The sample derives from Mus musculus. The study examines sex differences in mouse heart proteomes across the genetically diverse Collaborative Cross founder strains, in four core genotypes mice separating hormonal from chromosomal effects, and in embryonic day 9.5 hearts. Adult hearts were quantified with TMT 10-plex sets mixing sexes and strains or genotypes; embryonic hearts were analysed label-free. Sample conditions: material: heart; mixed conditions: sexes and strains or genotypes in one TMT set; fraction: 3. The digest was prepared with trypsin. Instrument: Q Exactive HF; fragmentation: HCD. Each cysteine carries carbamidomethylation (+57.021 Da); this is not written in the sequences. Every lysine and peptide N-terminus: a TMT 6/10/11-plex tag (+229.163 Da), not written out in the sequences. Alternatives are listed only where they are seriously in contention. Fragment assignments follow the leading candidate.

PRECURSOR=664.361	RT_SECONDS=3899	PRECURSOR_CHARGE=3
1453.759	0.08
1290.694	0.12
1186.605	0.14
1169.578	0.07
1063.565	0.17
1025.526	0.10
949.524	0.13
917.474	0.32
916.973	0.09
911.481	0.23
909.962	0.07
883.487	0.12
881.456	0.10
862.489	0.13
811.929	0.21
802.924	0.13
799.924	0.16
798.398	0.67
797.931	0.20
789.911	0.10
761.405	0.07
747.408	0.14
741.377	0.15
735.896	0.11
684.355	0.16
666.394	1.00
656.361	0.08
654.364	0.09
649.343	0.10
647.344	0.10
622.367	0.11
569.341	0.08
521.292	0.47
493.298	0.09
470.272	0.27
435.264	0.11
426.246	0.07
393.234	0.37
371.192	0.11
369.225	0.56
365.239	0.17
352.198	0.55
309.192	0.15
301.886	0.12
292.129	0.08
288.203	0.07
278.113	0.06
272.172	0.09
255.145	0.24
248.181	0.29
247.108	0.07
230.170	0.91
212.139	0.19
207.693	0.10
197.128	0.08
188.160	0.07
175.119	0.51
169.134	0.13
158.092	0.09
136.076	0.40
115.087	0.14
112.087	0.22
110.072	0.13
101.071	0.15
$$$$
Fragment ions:
m/z 101.071: immonium Q
m/z 112.087: immonium R-17
m/z 136.076: immonium Y
m/z 158.092: y1-17
m/z 169.134: internal-PV-28
m/z 175.119: y1
m/z 197.128: internal-PV
m/z 230.170: cleaved tag
m/z 255.145: y2-17
m/z 272.172: y2
m/z 278.113: internal-YGG
m/z 292.129: internal-QY
m/z 352.198: y3-17
m/z 365.239: a1
m/z 369.225: y3
m/z 393.234: b1
m/z 470.272: y4
m/z 493.298: a2
m/z 521.292: b2
m/z 569.341: y5
m/z 654.364: y13^2
m/z 656.361: a3
m/z 666.394: y6
m/z 684.355: b3
m/z 735.896: y14^2
m/z 741.377: b4
m/z 761.405: b12^2
m/z 798.398: b5
m/z 799.924: y15^2
m/z 802.924: b13-18^2
m/z 811.929: b13^2
m/z 862.489: y8-17
m/z 883.487: a6
m/z 911.481: b6
m/z 949.524: y9-17
m/z 1025.526: b7
m/z 1063.565: y10-17
m/z 1169.578: b9
m/z 1290.694: y13-17
m/z 1453.759: y14-17
Interpretation: YQYGGLNSGRPVTPPR
Probability: 99%
Modified residues: only the fixed ones
Intensity explained: 75%
Cleavages seen: 14 of 15
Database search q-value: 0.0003
Organism: Mus musculus
Neutral mass: 1990.061 Da